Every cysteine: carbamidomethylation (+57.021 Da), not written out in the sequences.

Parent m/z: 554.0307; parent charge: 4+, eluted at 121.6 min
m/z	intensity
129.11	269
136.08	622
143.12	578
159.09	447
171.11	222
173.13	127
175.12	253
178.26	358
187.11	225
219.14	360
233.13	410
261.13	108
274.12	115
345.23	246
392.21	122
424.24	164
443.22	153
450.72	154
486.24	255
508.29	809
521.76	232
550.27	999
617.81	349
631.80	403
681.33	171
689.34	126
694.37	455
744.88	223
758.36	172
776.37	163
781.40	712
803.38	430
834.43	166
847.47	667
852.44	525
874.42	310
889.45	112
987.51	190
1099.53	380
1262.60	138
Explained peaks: 550.27 [b12^2+]; 508.29 [y4]; 781.40 [y6]; 136.08 [Y immonium]; 143.12 [internal VA-28]; 852.44 [y7]; 694.37 [y5]; 159.09 [W immonium]; 631.80 [b13^2+]; 1099.53 [b12]; 486.24 [b10^2+]; 175.12 [y1]; 345.23 [y3]; 521.76 [b11^2+]; 187.11 [a2]; 171.11 [internal VA]; 681.33 [b14^2+]; 834.43 [y7-18]; 450.72 [b9^2+]; 1262.60 [b13]; 274.12 [internal SW]
Proposed sequence: DVPHSHGVAAAGYVASWYAVR, probability 0.99
Molecular formula: C101H145N29O28
Source protein: Hypothetical conserved protein (RHE_PD00034, Q8KKW4)
Protein's organism: Rhizobium etli
Order not shown by the fragments: D1-A9, A19-V20

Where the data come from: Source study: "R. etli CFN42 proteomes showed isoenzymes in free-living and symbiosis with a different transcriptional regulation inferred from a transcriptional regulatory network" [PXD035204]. Taxon: Rhizobium etli CFN 42. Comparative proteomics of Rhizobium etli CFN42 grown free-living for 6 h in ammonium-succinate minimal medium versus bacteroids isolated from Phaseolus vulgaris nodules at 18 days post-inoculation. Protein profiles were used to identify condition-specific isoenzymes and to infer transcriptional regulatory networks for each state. The sample: strain: CFN42; material: bacteroids from root nodules; setting: symbiosis with Phaseolus vulgaris; time: 18 days post-inoculation. Enzyme used for proteolysis: trypsin. The fragmentation method was HCD, and the measurements were made on LTQ.